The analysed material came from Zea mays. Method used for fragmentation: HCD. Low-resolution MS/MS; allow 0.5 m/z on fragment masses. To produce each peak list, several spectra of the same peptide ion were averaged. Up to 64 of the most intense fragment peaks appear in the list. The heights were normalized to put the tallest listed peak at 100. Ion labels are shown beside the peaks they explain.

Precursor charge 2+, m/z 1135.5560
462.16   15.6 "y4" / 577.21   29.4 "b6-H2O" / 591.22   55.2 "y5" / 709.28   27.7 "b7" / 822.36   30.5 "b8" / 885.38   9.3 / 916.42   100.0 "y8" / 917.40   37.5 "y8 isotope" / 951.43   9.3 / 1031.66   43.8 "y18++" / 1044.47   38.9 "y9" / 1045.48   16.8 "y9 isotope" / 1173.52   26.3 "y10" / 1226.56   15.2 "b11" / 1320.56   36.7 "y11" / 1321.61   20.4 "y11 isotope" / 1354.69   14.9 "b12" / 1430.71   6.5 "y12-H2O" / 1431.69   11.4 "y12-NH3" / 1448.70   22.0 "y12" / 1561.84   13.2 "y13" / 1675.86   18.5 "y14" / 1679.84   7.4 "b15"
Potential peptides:
#1 AHAESVNLQFEKPLDEDTAR, confident
Elemental formula: C97H152N28O35
Calculated mass: 2269.0975 Da
Explained intensity: 97%
Backbone bonds with an ion: 10 of 19
Order taken from the database: A1-H2, A3-V6, P13-D15, D17-R20